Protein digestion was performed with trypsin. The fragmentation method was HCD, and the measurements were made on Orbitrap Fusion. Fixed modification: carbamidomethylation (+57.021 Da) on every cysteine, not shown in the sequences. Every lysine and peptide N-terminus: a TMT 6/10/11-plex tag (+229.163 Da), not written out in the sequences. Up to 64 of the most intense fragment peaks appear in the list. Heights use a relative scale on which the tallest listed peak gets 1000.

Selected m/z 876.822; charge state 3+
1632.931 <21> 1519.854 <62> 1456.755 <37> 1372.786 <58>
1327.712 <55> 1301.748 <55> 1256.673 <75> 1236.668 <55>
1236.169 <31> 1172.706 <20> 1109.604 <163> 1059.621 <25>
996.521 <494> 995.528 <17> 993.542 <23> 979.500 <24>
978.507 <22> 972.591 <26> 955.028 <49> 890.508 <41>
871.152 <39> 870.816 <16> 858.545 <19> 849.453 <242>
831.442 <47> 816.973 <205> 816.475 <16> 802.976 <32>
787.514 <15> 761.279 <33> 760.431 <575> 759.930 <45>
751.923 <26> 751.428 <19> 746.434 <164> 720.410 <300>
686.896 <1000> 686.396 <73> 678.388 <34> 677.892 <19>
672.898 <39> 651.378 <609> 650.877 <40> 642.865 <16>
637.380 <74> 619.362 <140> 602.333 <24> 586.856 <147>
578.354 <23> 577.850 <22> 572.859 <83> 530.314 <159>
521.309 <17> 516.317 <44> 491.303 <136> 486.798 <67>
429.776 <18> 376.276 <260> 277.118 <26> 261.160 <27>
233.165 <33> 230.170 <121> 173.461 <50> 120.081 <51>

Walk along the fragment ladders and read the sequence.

The neutral mass of the precursor (m/z 876.822, 3+) is 2627.444 Da.

y series, read from the C-terminus, starting from water plus a proton (19.018):
y1 376.276: +357.258 = K(+229.16)
y2 491.303: +115.027 = D
y3 619.362: +128.059 = Q
y4 720.410: +101.048 = T
y5 849.453: +129.043 = E
y6 996.521: +147.068 = F
y7 1109.604: +113.083 = L/I
y8 1256.673: +147.069 = F
y9 1327.712: +71.039 = A
y10 1456.755: +129.043 = E
Intact peptide (MH+) less the final y ion: 1171.70 = residues left unassigned

Take a proton (1.007) as the start and read the b series from the N-terminus:
b(n) 787.514: +786.507 = residues left unassigned
b(n) 858.545: +71.031 = A
b(n) 972.591: +114.046 = N
b(n) 1059.621: +87.030 = S
b(n) 1172.706: +113.085 = L/I
b(n) 1301.748: +129.042 = E
b(n) 1372.786: +71.038 = A
b(n) 1519.854: +147.068 = F
b(n) 1632.931: +113.077 = L/I

Result: {786.507}ANSLEAFLFETQDK, incomplete where a mass is shown. Mass does not tell L from I, so L stands for either.

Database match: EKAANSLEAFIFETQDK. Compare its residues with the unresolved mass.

The gap of 786.507 is (tmt)-EK(tmt)A, calculated 786.501.
Whole peptide: calculated 2627.442 Da, measured 2627.444.

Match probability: 98%
Fragment annotation: 686.896 -> b9^2+ | 651.378 -> b8^2+ | 760.431 -> b10^2+ | 996.521 -> y6 | 720.410 -> y4 | 376.276 -> y1 | 849.453 -> y5 | 816.973 -> b11^2+ | 1109.604 -> y7 | 530.314 -> b6^2+ | 586.856 -> b7^2+ | 619.362 -> y3 | 491.303 -> y2 | 230.170 -> intact tag | 1256.673 -> y8 | 486.798 -> b5^2+ | 1519.854 -> b10 | 1372.786 -> b9 | 1301.748 -> b8 | 1327.712 -> y9 | 120.081 -> imm F | 955.028 -> b13^2+ | 831.442 -> y5-H2O | 890.508 -> b12^2+ | 871.152 -> precursor-NH3^3+ | 1456.755 -> y10 | 678.388 -> b9-NH3^2+ | 233.165 -> internal FI-CO | 261.160 -> internal FI | 972.591 -> b5 | 751.923 -> b10-NH3^2+ | 277.118 -> internal FE | 1059.621 -> b6 | 602.333 -> y3-NH3 | 979.500 -> y6-NH3 | 578.354 -> b7-H2O^2+ M+1 | 577.850 -> b7-H2O^2+ | 978.507 -> y6-H2O | 1632.931 -> b11 | 1172.706 -> b7 | 677.892 -> b9-H2O^2+ | 858.545 -> b4 | 751.428 -> b10-H2O^2+ | 429.776 -> b4^2+ | 521.309 -> b6-H2O^2+ | 642.865 -> b8-NH3^2+ | 870.816 -> precursor-H2O^3+ | 787.514 -> b3